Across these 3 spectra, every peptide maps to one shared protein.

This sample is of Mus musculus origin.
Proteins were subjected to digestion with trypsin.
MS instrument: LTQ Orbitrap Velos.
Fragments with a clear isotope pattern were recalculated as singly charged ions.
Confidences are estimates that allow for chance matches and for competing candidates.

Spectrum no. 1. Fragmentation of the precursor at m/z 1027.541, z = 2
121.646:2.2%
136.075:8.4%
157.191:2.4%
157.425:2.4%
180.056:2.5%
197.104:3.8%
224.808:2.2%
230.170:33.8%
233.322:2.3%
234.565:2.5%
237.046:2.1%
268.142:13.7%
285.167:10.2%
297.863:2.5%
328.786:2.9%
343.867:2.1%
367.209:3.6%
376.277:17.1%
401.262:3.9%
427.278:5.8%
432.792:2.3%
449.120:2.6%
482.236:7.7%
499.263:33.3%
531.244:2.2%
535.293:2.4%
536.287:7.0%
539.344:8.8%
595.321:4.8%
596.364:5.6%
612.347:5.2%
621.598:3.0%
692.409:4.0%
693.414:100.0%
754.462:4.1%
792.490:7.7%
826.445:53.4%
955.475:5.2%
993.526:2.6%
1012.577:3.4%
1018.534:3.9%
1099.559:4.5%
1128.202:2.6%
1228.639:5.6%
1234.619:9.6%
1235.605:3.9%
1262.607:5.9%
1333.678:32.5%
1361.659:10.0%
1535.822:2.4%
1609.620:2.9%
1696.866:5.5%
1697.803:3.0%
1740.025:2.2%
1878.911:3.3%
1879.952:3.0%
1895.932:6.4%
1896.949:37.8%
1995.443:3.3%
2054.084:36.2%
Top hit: AGRVDLVDESGYVPGYK[+229.1629]
P(correct): 99%
Matched peaks: 136.08 immonium Y | 230.17 cleaved tag | 268.14 b3-NH3 | 285.17 b3 | 367.21 b4-NH3 | 376.28 y1 | 482.24 b5-NH3 | 499.26 b5 | 539.34 y2 | 595.32 b6-NH3 | 596.36 y3 | 612.35 b6 | 693.41 y4 | 792.49 y5 | 826.45 b8 | 955.48 b9 | 1012.58 y7 | 1018.53 p-H2O 2+ | 1099.56 b11 | 1228.64 y9 | 1234.62 a12 | 1262.61 b12 | 1333.68 a13 | 1361.66 b13 | 2054.08 p

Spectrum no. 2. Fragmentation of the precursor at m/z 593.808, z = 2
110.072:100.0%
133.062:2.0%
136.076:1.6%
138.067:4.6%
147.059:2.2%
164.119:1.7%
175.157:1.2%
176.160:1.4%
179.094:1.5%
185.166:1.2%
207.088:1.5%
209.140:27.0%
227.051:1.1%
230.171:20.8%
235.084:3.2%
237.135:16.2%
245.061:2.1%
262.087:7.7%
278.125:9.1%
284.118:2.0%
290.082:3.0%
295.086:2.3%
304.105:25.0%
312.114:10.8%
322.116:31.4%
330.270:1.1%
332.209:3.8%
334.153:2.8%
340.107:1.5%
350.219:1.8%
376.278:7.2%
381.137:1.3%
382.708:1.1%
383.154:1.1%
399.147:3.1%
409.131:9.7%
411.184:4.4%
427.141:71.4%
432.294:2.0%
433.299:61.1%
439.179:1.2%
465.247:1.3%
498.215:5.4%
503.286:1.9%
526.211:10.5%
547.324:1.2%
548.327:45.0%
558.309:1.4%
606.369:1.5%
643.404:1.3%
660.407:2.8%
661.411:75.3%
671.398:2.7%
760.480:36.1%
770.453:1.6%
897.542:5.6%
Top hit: DC[+71.0371]HVIDGK[+229.1629]
P(correct): 99%
Matched peaks: 110.07 immonium H | 209.14 int. HV-CO | 230.17 cleaved tag | 237.14 int. HV | 262.09 a2 | 284.12 int. C[+71.0371]H-CO | 290.08 b2 | 312.11 int. C[+71.0371]H | 350.22 int. HVI | 376.28 y1 | 399.15 a3 | 409.13 b3-H2O | 411.18 int. C[+71.0371]HV | 427.14 b3 | 433.30 y2 | 465.25 int. HVID | 498.22 a4 | 526.21 b4 | 548.33 y3 | 643.40 y4-H2O | 661.41 y4 | 760.48 y5 | 897.54 y6

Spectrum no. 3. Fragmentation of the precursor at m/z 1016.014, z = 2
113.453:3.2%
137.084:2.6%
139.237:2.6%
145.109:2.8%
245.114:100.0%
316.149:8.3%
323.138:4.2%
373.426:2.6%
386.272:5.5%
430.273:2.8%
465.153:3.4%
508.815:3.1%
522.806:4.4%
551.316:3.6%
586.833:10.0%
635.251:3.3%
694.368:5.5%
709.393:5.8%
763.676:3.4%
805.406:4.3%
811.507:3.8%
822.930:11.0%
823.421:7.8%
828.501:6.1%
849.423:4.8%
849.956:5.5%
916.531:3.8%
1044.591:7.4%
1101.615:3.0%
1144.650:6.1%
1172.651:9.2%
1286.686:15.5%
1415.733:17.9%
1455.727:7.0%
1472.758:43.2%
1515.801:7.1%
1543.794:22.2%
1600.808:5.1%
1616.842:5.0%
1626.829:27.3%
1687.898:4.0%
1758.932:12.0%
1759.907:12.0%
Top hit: [+229.1629]-RLSLESEGANEGATAAPE
P(correct): 99%
Matched peaks: 245.11 y2 | 316.15 y3 | 386.27 b1 | 586.83 b9 2+ | 822.93 b14 2+ | 1044.59 b7 | 1101.62 b8 | 1144.65 a9 | 1172.65 b9 | 1286.69 b10 | 1415.73 b11 | 1455.73 b12-NH3 | 1472.76 b12 | 1515.80 a13 | 1543.79 b13 | 1626.83 b14-H2O

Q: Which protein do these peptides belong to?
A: Tubulin polymerization-promoting protein (Tppp, Q7TQD2).

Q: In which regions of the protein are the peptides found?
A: RLSLESEGANEGATAAPE (29-46), DCHVIDGK (81-88), AGRVDLVDESGYVPGYK (189-205).

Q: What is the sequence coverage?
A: The sequence coverage is 43 of 218 residues, equal to 20%.